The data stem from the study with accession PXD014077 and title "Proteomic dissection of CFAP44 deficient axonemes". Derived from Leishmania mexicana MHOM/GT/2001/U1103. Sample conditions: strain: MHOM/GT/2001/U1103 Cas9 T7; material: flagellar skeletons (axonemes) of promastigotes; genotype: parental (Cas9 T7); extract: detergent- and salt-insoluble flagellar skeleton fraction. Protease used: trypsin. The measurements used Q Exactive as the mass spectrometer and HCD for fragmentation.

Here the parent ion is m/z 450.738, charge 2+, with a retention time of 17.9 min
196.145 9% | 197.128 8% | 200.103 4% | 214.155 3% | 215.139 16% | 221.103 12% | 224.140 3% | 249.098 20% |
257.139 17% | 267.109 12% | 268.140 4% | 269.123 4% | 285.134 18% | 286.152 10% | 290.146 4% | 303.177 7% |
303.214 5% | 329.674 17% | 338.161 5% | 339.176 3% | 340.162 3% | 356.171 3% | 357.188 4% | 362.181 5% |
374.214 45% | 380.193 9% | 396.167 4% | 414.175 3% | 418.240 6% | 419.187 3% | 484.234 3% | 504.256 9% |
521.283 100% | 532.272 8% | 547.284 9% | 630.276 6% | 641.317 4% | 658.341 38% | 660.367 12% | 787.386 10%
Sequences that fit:
  LEHFAQR	99%
Modified residues: none
Formula: C40H61N13O11
Intensity explained: 77%
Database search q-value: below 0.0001
Source protein: Uncharacterized protein (LMXM_32_2440, E9B483)
Location: 161-167
Species: Leishmania mexicana
Precursor neutral mass: 899.461 Da
Order not shown by the fragments: Q6-R7
Annotated peaks: {"200.103": "AQ internal", "215.139": "a2", "249.098": "EH-H2O internal", "257.139": "HF-CO internal", "267.109": "EH internal", "285.134": "HF internal", "286.152": "y2-NH3", "303.177": "y2", "329.674": "y5 2+", "356.171": "HFA internal", "357.188": "y3-NH3", "362.181": "b3-H2O", "374.214": "y3", "380.193": "b3", "396.167": "EHF-H2O internal", "414.175": "EHF internal", "484.234": "HFAQ internal", "504.256": "y4-NH3", "521.283": "y4", "641.317": "y5-NH3", "658.341": "y5", "787.386": "y6"}